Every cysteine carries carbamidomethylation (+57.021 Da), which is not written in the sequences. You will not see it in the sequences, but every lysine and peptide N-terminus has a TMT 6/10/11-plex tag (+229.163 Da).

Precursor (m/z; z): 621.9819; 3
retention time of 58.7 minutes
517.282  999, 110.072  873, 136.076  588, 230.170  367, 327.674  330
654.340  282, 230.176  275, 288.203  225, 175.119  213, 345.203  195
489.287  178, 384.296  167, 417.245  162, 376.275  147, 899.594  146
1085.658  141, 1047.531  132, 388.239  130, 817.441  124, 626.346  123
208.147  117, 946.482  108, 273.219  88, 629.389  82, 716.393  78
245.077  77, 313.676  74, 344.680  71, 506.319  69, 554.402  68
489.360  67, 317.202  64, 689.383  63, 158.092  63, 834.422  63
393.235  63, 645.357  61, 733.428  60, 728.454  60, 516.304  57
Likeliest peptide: SAEHYTETALDEIR, confident
Elemental formula: C77[13C]4H127N20[15N]O29
Theoretical neutral mass: 1862.9213 Da
Matched intensity: 71%
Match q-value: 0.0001
Protein's organism: Homo sapiens
Order not fixed by the main ion series: L10-D11
Fragment assignments:
b3	517.28
immonium H	110.07
immonium Y	136.08
cleaved tag	230.17
b4 2+	327.67
b4	654.34
y2	288.20
y1	175.12
a3	489.29
y3	417.25
y9	1047.53
b2	388.24
y7	817.44
a4	626.35
y8	946.48
y6	716.39
int. DE	245.08
b1	317.20
y1-NH3	158.09
y5	645.36

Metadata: In terms of species, the sample is from Homo sapiens. Experimental condition: run type: fraction series; material: cells; fraction: 3. The enzyme used for digestion was trypsin. Measured on Q Exactive HF (HCD).